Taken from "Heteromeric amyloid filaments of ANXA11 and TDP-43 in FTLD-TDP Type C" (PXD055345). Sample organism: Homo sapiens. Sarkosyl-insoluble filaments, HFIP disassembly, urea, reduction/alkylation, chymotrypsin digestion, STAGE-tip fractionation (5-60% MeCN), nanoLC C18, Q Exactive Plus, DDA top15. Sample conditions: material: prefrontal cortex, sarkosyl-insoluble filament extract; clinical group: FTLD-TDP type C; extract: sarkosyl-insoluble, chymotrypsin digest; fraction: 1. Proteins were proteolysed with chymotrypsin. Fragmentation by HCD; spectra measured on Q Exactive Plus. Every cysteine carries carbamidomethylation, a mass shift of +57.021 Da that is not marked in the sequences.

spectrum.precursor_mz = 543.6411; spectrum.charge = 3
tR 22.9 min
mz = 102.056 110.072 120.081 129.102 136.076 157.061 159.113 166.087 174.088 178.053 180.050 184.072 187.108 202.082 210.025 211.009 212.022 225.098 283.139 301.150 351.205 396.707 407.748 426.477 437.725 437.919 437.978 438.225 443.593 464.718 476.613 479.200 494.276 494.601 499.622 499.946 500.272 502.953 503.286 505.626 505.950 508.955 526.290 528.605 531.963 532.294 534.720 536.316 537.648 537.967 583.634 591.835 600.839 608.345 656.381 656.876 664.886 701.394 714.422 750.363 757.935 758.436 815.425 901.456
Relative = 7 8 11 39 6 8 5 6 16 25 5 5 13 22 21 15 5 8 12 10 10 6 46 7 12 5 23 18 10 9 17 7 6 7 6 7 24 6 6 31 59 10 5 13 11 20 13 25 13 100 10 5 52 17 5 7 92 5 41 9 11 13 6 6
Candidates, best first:
  NSVKEKEERGIARL: probable
Mods: none
Molecular formula: C68H121N23O23
Calculated mass: 1627.9006 Da
Precursor error: +0.6 ppm
Backbone bonds with an ion: 6 of 13
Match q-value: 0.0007
Source protein: Structural maintenance of chromosomes protein 3 (SMC3, Q9UQE7)
Protein positions: 352-365
Organism: Homo sapiens
Assigned peaks: 102.056 -> immonium E; 159.113 -> int SV-CO; 174.088 -> a2; 184.072 -> b2-H2O; 187.108 -> int SV; 202.082 -> b2; 283.139 -> b3-H2O; 301.150 -> b3; 407.748 -> y7++; 443.593 -> y11+++; 476.613 -> y12+++; 505.626 -> y13+++; 536.316 -> y9++; 537.967 -> prec-NH3+++; 591.835 -> y10-H2O++; 600.839 -> y10++; 664.886 -> y11++; 714.422 -> y12++; 757.935 -> y13++; 758.436 -> y13++ isotope; 815.425 -> b7